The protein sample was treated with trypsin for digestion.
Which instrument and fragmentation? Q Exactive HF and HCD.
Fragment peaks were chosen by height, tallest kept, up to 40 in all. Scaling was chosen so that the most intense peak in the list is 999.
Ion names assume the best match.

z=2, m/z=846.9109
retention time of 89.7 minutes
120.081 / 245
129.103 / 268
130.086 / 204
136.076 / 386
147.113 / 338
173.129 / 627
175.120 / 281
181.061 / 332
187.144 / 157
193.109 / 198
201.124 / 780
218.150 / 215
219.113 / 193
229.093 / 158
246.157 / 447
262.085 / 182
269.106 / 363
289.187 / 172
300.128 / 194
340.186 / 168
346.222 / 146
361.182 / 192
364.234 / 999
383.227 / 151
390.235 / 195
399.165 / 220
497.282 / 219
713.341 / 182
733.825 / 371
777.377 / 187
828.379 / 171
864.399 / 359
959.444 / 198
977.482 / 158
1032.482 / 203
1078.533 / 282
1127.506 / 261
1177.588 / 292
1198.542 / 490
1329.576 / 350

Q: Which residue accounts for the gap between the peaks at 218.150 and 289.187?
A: They sit 71.037 apart, and that matches alanine (A) (residue mass 71.037).

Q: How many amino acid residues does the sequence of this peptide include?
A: It has 15 residues.

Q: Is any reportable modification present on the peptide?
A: Yes. On the peptide: carbamidomethylation on C10.

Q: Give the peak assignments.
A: 129.103 (y1-H2O), 130.086 (y1-NH3), 136.076 (Imm-Y), 147.113 (y1), 201.124 (y2-NH3), 218.150 (y2), 269.106 (int(HM)), 289.187 (y3), 346.222 (b3-H2O), 364.234 (b3), 390.235 (y4), 733.825 (y13++), 1127.506 (y10), 1198.542 (y11), 1329.576 (y12)

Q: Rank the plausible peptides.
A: LLHMAGIEDC[Carbamidomethyl]YTAAK, near certain, 99%

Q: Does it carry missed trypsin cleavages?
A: No, none.